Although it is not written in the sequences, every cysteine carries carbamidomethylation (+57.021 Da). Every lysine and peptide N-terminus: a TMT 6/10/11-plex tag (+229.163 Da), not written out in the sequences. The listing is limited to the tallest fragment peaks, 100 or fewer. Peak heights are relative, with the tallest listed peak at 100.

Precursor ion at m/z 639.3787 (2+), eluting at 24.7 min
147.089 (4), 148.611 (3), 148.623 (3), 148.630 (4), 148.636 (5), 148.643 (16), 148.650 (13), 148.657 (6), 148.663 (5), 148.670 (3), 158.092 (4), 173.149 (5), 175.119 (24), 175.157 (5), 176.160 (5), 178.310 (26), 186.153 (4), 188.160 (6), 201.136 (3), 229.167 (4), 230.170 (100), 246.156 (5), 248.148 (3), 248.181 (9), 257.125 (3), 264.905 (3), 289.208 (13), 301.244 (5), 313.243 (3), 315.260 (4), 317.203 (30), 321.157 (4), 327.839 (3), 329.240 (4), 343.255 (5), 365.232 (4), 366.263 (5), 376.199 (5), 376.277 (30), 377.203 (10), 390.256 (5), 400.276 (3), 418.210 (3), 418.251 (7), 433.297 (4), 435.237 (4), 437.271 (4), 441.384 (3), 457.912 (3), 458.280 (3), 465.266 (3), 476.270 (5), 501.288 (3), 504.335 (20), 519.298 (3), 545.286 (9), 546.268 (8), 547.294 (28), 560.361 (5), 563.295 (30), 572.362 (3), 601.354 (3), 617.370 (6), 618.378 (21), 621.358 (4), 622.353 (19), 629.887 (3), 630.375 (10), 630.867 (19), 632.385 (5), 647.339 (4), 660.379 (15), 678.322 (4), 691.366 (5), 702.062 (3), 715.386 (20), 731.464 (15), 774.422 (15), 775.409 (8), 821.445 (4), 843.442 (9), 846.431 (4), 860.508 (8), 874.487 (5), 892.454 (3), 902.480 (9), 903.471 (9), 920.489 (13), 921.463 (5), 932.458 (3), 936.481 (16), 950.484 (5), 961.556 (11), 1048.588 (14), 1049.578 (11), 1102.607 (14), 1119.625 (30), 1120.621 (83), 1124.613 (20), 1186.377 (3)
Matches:
  STELNQK, probability 50%
  STEINQK, probability 50%
Identified fragments, assuming the first: 230.170 is whole tag, 289.208 is a1, 317.203 is b1, 376.277 is y1, 390.256 is a2, 418.251 is b2, 504.335 is y2, 519.298 is a3, 547.294 is b3, 601.354 is y3-NH3, 618.378 is y3, 630.375 is parent-H2O^2, 630.867 is parent-NH3^2, 632.385 is a4, 660.379 is b4, 731.464 is y4, 774.422 is b5, 860.508 is y5, 874.487 is a6, 902.480 is b6, 961.556 is y6

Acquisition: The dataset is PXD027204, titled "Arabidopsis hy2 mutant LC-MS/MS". Source species: Arabidopsis thaliana. Experimental condition: strain: Col-4; material: seedlings; genotype: wild type; medium: half-strength Murashige and Skoog, 1% sucrose, agar; fraction: 5. Digested with trypsin. Fragment spectra were generated by HCD and measured on Orbitrap Fusion Lumos.